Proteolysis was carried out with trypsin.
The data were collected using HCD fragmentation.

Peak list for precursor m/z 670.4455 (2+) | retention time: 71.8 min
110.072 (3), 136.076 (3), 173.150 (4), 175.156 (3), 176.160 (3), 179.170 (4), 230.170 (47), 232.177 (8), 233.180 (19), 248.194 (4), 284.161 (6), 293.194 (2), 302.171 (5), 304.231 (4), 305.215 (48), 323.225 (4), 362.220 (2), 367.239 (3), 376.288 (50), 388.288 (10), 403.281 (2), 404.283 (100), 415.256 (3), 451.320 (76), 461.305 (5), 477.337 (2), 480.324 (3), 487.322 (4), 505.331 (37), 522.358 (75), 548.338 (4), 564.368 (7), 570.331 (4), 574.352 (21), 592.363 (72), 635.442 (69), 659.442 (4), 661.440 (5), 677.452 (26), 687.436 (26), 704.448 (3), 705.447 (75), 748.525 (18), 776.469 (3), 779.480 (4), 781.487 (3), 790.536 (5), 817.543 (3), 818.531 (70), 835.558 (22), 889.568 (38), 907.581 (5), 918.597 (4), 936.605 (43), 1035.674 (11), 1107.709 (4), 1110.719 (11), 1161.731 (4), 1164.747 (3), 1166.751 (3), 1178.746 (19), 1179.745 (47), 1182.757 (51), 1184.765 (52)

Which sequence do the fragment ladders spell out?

Taking the precursor at m/z 670.4455 with its charge of 2+, we get a neutral mass of 1338.876 Da.

y series, C-terminal residue first, counted from water plus a proton (19.018):
y1 451.320: +432.302 = K(+304.21)
y2 522.358: +71.038 = A
y3 635.442: +113.084 = L/I
y4 748.525: +113.083 = L/I
y5 835.558: +87.033 = S
y6 936.605: +101.047 = T
Between the last y ion and the whole peptide (MH+): 403.28 = V with the terminal +304.21

b ions, from the N-terminus, starting at a proton (1.007):
b1 404.283: +403.276 = V with the terminal +304.21
b2 505.331: +101.048 = T
b3 592.363: +87.032 = S
b4 705.447: +113.084 = L/I
b5 818.531: +113.084 = L/I
b6 889.568: +71.037 = A
Remaining mass between the last b ion and MH+ - H2O: 432.31 = K(+304.21)

Peptide: [TMTpro]-VTSILAK[TMTpro] | calculated mass: 1338.873 Da. The mass differences alone cannot distinguish L from I.

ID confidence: 99%
Peaks accounted for:
ion	m/z
y1	451.320
y2	522.358
y3	635.442
y4	748.525
y5	835.558
y6	936.605
b1	404.283
b2	505.331
b3	592.363
b4	705.447
b5	818.531
b6	889.568
y5-H2O	817.543
y6-H2O	918.597
b2-H2O	487.322
b3-H2O	574.352
b4-H2O	687.436
a1	376.288
a2	477.337
a3	564.368
a4	677.452
a5	790.536
p-H2O++	661.440
internal-TSI-H2O	284.161
internal-TSI	302.171
internal-TSIL	415.256
tag ion	305.215